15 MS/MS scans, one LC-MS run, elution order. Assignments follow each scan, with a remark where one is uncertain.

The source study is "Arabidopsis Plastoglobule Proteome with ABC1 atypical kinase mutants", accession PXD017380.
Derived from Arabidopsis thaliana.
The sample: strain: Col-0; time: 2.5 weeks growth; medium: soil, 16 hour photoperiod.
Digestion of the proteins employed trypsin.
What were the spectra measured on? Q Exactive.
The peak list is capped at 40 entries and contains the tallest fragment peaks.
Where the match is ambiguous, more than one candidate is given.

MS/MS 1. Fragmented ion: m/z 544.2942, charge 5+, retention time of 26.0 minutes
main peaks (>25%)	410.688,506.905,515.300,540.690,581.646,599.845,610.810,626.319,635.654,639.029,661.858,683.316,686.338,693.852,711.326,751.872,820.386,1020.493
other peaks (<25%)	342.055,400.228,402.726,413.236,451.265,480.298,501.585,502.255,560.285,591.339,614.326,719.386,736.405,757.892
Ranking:
- QVIRPGNGPKPAPGQTVTVHC[Propionamide]TGFGK, probability 0.35
Precursor neutral mass: 2716.435 Da
Peak assignments:
- 402.726: b8-H2O++
- 410.688: y7++
- 480.298: b4-NH3
- 501.585: y14+++
- 515.300: b10-H2O++
- 540.690: p-H2O^5
- 560.285: y10++
- 599.845: b12-NH3++
- 610.810: y11++
- 683.316: y6
- 751.872: y14++
- 820.386: y7
- 1020.493: y9

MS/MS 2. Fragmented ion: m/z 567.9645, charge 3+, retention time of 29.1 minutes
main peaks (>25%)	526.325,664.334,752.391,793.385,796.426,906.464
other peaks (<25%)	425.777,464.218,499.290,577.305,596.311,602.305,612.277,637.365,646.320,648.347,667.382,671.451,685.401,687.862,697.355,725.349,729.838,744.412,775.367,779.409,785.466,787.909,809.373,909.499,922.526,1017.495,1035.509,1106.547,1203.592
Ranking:
- VKPSSPAELESLM[Dioxidation]GPK, probability 0.90
Modified residues: dioxidation on M13 | Formula: C73H124N18O26S | Precursor mass error: +3.6 ppm | Precursor neutral mass: 1700.872 Da
Peak assignments:
- 464.218: y4
- 499.290: b5
- 577.305: y5
- 602.305: y11++
- 646.320: y6-H2O
- 664.334: y6
- 667.382: b7
- 775.367: y7-H2O
- 779.409: b8-NH3
- 793.385: y7
- 796.426: b8
- 906.464: y8
- 909.499: b9
- 1017.495: y9-H2O
- 1035.509: y9
- 1106.547: y10
- 1203.592: y11

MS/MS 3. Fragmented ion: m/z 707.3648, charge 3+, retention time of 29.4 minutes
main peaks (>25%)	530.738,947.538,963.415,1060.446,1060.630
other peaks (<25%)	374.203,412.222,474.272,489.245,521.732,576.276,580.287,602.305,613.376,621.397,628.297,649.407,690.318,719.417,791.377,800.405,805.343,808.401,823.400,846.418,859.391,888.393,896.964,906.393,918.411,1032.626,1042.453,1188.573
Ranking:
- KVGGPPLPSGGLPGTDNSDQAR, probability 0.90
Modified residues: none | Formula: C89H146N28O32 | Precursor mass error: +3.2 ppm | Precursor neutral mass: 2119.073 Da
Peak assignments:
- 412.222: int(PSGGL)
- 474.272: b11++
- 489.245: y4
- 521.732: y10-H2O++
- 530.738: y10++
- 576.276: y5
- 649.407: b7
- 690.318: y6
- 805.343: y7
- 888.393: y8-H2O
- 906.393: y8
- 947.538: b11
- 963.415: y9
- 1032.626: a12
- 1042.453: y10-H2O
- 1060.630: b12

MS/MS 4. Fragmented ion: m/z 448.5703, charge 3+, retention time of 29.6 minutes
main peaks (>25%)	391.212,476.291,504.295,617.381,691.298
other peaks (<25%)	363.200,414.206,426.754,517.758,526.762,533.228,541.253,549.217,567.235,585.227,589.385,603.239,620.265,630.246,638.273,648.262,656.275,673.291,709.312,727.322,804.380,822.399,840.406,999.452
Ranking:
- RYAILADDGVVK with an aluminium ion in place of three protons (+23.958 Da); the site is not settled, probability 0.90
Source protein: Peroxiredoxin-2E, chloroplastic (PRXIIE, Q949U7) | Precursor neutral mass: 1342.689 Da
Peak assignments:
- 391.212: b3
- 414.206: b7++
- 504.295: b4
- 541.253: b10-NH3++
- 589.385: a5
- 617.381: b5
- 638.273: y6-H2O
- 709.312: y7-H2O
- 727.322: y7
- 822.399: y8-H2O
- 840.406: y8
- 999.452: b9

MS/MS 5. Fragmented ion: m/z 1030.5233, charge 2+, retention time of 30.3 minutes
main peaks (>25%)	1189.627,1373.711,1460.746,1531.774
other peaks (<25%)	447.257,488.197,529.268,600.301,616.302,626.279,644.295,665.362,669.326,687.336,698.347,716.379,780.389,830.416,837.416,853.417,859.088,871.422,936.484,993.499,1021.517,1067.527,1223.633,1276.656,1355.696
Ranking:
- AKEAEASPSPVGVGDAFSNVK, probability 0.99
Modified residues: none | Formula: C89H142N24O32 | Precursor mass error: +4.8 ppm | Precursor neutral mass: 2059.032 Da
Peak assignments:
- 447.257: y4
- 529.268: b5
- 600.301: b6
- 665.362: y6
- 669.326: b7-H2O
- 687.336: b7
- 698.347: b15++
- 780.389: y7
- 837.416: y8
- 853.417: b9-H2O
- 871.422: b9
- 936.484: y9
- 993.499: y10
- 1021.517: p-H2O++
- 1067.527: b11
- 1189.627: y12
- 1223.633: b13
- 1276.656: y13
- 1355.696: y14-H2O
- 1373.711: y14
- 1460.746: y15
- 1531.774: y16

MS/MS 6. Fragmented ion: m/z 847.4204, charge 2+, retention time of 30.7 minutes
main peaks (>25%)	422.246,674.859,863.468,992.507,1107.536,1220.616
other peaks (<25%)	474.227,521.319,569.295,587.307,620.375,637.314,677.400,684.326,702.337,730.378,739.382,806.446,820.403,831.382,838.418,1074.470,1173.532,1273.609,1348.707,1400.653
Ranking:
- SEEKLDEGEGVVGAFK, probability 0.99
Modified residues: none | Formula: C73H116N18O28 | Precursor mass error: +3.3 ppm | Precursor neutral mass: 1692.826 Da
Peak assignments:
- 422.246: y4
- 474.227: b4
- 569.295: b5-H2O
- 587.307: b5
- 620.375: y6
- 674.859: y13++
- 677.400: y7
- 684.326: b6-H2O
- 702.337: b6
- 730.378: y14-H2O++
- 739.382: y14++
- 806.446: y8
- 831.382: b7
- 838.418: p-H2O++
- 863.468: y9
- 992.507: y10
- 1074.470: b10
- 1107.536: y11
- 1173.532: b11
- 1220.616: y12
- 1348.707: y13
- 1400.653: b14

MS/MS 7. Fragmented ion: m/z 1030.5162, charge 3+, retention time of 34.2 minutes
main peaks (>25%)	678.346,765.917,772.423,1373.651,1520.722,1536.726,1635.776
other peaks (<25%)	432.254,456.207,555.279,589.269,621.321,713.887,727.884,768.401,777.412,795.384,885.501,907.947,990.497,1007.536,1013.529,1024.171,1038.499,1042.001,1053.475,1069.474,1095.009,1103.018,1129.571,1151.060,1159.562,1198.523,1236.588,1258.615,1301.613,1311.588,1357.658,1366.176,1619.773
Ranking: none found
Precursor neutral mass: 3088.527 Da

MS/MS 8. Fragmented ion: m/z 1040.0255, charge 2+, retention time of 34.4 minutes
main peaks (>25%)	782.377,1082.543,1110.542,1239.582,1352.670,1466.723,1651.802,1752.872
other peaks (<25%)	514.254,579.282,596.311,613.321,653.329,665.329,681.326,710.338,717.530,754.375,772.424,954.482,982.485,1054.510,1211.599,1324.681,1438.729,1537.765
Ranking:
- VNLTNANLEGATVTGNTS[Formyl]FK, probability 0.45
- VNLTNANLEGATVTGNT[Formyl]SFK, probability 0.20
- VNLTNANLEGATVT[Formyl]GNTSFK, probability 0.15
- VNLTNANLEGAT[Formyl]VTGNTSFK, probability 0.05
Precursor neutral mass: 2078.036 Da
Peak assignments, taking the likeliest candidate:
- 596.311: b6-NH3
- 613.321: b6
- 681.326: y6
- 710.338: b7-NH3
- 782.377: y7
- 982.485: y9
- 1110.542: y11
- 1239.582: y12
- 1352.670: y13
- 1438.729: b15-NH3
- 1466.723: y14
- 1537.765: y15
- 1651.802: y16
- 1752.872: y17

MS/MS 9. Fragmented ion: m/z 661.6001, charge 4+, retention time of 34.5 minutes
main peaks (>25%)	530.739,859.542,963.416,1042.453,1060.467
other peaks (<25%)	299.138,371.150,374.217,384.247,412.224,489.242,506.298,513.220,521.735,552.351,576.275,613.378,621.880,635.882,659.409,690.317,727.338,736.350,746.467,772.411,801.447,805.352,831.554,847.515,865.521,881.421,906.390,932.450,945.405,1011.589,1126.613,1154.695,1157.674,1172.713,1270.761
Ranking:
- EAIPIKVGGPPLPSGGLPGTDNSDQAR, probability 0.90
Modified residues: none | Formula: C114H187N33O39 | Precursor mass error: +1.9 ppm | Precursor neutral mass: 2642.371 Da
Peak assignments:
- 299.138: int(PSGG)
- 374.217: y3
- 489.242: y4
- 506.298: b5-H2O
- 521.735: y10-H2O++
- 530.739: y10++
- 552.351: int(PIKVGG)
- 576.275: y5
- 690.317: y6
- 727.338: y15-H2O++
- 736.350: y15++
- 805.352: y7
- 847.515: b9-H2O
- 865.521: b9
- 881.421: y18-NH3++
- 906.390: y8
- 945.405: y9-H2O
- 963.416: y9
- 1042.453: y10-H2O
- 1060.467: y10
- 1154.695: b12-H2O
- 1172.713: b12

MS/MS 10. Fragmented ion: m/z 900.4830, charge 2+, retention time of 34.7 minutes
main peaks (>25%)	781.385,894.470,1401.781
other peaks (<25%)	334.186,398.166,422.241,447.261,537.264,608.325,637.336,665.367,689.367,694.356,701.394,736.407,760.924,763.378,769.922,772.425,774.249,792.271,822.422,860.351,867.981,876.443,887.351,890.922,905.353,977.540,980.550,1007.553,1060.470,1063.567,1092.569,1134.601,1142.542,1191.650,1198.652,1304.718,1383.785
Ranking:
- M[Oxidation]IHPIVDQLAKDFAGK selected as M+1, probability 0.99
Modified residues: oxidation on M1 | Formula: C81H131N21O23S | Precursor neutral mass: 1798.951 Da (M+1 peak)
Peak assignments:
- 334.186: b3-CH4SO
- 422.241: y4
- 537.264: y5
- 608.325: b5
- 665.367: y6
- 689.367: b12++
- 701.394: y13++
- 736.407: y7
- 760.924: y14-H2O++
- 769.922: y14++
- 822.422: b7
- 867.981: p-CH4SO++
- 977.540: y9
- 1063.567: b9
- 1092.569: y10
- 1134.601: b10
- 1191.650: y11
- 1304.718: y12
- 1383.785: y13-H2O
- 1401.781: y13

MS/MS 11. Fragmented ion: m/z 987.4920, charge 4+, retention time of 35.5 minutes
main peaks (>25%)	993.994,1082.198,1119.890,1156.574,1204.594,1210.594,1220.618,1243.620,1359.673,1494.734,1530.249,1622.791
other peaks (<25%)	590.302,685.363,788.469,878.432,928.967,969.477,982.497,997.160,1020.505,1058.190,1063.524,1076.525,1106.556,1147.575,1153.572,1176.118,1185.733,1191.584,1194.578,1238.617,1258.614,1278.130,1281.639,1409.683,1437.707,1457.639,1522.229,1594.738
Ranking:
- AFVGNTIGQANGVYDKPLDLR[Methyl]FC[Carbamidomethyl]DYTNDQTNLKGK, probability 0.25
- AFVGNTIGQANGVYDKPLDLRFC[Carbamidomethyl]D[Methyl]YTNDQTNLKGK, probability 0.10
Precursor neutral mass: 3945.939 Da
Peak assignments, taking the likeliest candidate:
- 590.302: b6
- 685.363: b7-H2O
- 788.469: y7
- 993.994: y16++
- 1020.505: y26+++
- 1082.198: y28+++
- 1119.890: y29+++
- 1147.575: y19-H2O++
- 1153.572: y30+++
- 1156.574: y19++
- 1191.584: y31+++
- 1210.594: y32+++
- 1220.618: y20++
- 1243.620: y33+++
- 1278.130: y21++
- 1281.639: y11
- 1359.673: y22++
- 1437.707: y24++
- 1494.734: y25++
- 1530.249: y26++
- 1622.791: y28++

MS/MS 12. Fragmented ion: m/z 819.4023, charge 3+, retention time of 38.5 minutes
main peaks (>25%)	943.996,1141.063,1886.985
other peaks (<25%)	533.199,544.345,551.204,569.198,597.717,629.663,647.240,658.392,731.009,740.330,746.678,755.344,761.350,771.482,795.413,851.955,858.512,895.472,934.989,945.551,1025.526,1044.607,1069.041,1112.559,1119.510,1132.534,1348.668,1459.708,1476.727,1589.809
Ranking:
- YQDM[Oxidation]VFLKLDC[Carbamidomethyl]NQDNKPLAK, probability 0.25
Precursor neutral mass: 2455.185 Da
Peak assignments:
- 1025.526: y17++

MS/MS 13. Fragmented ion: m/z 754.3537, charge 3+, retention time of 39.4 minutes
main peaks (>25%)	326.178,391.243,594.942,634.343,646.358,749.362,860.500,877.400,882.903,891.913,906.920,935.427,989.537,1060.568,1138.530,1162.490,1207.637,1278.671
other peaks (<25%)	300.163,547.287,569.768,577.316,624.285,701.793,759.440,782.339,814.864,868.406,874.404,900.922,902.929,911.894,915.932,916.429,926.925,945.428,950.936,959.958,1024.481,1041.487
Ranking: not identified
Precursor neutral mass: 2260.039 Da

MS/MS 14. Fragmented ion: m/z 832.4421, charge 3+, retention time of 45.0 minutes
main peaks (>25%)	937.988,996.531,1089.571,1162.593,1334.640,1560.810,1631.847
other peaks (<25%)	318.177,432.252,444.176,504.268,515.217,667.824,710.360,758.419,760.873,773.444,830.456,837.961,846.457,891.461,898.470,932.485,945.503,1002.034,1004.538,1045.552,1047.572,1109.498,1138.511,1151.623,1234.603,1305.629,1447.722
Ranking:
- GFIWPVAAYREFLN[Deamidated]GDLIAKDV, probability 0.90
Modified residues: deamidation on N14 | Formula: C119H175N27O32 | Precursor mass error: +5.9 ppm | Precursor neutral mass: 2494.304 Da
Peak assignments:
- 318.177: b3
- 432.252: y4
- 504.268: b4
- 710.360: b12-H2O++
- 773.444: y7
- 830.456: y8
- 898.470: y16++
- 945.503: y9
- 996.531: y18++
- 1089.571: y19++

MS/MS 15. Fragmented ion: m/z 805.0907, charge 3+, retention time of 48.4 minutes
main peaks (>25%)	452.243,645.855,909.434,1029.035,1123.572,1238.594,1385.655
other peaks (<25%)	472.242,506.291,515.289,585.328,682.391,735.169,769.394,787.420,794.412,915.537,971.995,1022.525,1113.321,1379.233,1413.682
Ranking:
- S[Formyl]LKDLTTKLFDTIDNLDYAAK, probability 0.55
- [Formyl]-SLKDLTTKLFDTIDNLDYAAK, probability 0.30
Precursor neutral mass: 2412.250 Da
Peak assignments, taking the likeliest candidate:
- 452.243: y4
- 472.242: b4
- 506.291: b9-NH3++
- 585.328: b5
- 645.855: b11++
- 787.420: b7
- 794.412: y7
- 909.434: y8
- 915.537: b8
- 1022.525: y9
- 1029.035: y18++
- 1123.572: y10
- 1238.594: y11
- 1385.655: y12